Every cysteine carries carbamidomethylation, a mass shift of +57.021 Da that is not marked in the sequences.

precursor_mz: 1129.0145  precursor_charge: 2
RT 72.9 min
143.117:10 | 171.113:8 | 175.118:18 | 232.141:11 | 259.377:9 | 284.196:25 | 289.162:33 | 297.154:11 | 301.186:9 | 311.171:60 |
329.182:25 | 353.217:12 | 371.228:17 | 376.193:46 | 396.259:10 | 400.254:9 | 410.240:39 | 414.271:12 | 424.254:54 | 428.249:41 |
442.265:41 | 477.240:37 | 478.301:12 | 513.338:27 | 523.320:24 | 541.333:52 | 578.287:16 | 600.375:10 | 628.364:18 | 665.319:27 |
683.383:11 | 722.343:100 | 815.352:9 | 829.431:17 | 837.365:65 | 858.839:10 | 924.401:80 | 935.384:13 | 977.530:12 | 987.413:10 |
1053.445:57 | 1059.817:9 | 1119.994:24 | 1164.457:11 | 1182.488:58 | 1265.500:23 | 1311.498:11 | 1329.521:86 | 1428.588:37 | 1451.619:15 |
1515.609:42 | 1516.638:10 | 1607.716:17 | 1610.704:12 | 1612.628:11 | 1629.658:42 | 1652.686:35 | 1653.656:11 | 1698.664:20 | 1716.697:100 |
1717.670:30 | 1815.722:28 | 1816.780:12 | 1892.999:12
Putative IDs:
1. GLISAVSNSVM(+15.99)EESN(+0.98)GSTTSGGR: 99%
Calculated mass: 2256.0176 Da
Precursor error: -1.4 ppm
Bonds covered: 21 of 22
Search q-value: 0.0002
Precursor neutral mass: 2256.014 Da
Peak labels:
143.117:10 a2 | 171.113:8 b2 | 175.118:18 y1 | 232.141:11 y2 | 259.377:9 none | 284.196:25 b3 | 289.162:33 y3 | 297.154:11 none | 301.186:9 none | 311.171:60 none |
329.182:25 none | 353.217:12 b4-18 | 371.228:17 b4 | 376.193:46 y4 | 396.259:10 none | 400.254:9 none | 410.240:39 none | 414.271:12 a5 | 424.254:54 b5-18 | 428.249:41 none |
442.265:41 b5 | 477.240:37 y5 | 478.301:12 none | 513.338:27 a6 | 523.320:24 b6-18 | 541.333:52 b6 | 578.287:16 y6 | 600.375:10 a7 | 628.364:18 b7 | 665.319:27 y7 |
683.383:11 none | 722.343:100 y8 | 815.352:9 none | 829.431:17 b9 | 837.365:65 y9 | 858.839:10 none | 924.401:80 y10 | 935.384:13 y19-17^2+ | 977.530:12 none | 987.413:10 y20^2+ |
1053.445:57 y11 | 1059.817:9 none | 1119.994:24 none | 1164.457:11 none | 1182.488:58 y12 | 1265.500:23 none | 1311.498:11 y13-18 | 1329.521:86 y13 | 1428.588:37 y14 | 1451.619:15 y15-64 |
1515.609:42 y15 | 1516.638:10 none | 1607.716:17 none | 1610.704:12 none | 1612.628:11 y16-17 | 1629.658:42 y16 | 1652.686:35 y17-64 | 1653.656:11 none | 1698.664:20 none | 1716.697:100 y17 |
1717.670:30 none | 1815.722:28 none | 1816.780:12 none | 1892.999:12 none

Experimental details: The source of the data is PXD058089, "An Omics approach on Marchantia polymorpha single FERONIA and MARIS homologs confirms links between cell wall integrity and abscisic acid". The sample was sourced from Marchantia polymorpha. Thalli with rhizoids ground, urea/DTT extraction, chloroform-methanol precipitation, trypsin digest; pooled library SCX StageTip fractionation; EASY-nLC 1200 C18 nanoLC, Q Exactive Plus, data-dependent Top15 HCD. Recorded for this sample: run type: fraction series; material: thallus with rhizoids; pooled conditions: Tak-1, Tak-2, Mpfer-1, Mpmri-1; extract: strong cation exchange fractionation; fraction: SCX fraction 7. The digesting enzyme was trypsin. Fragmentation: HCD; instrument: Q Exactive Plus.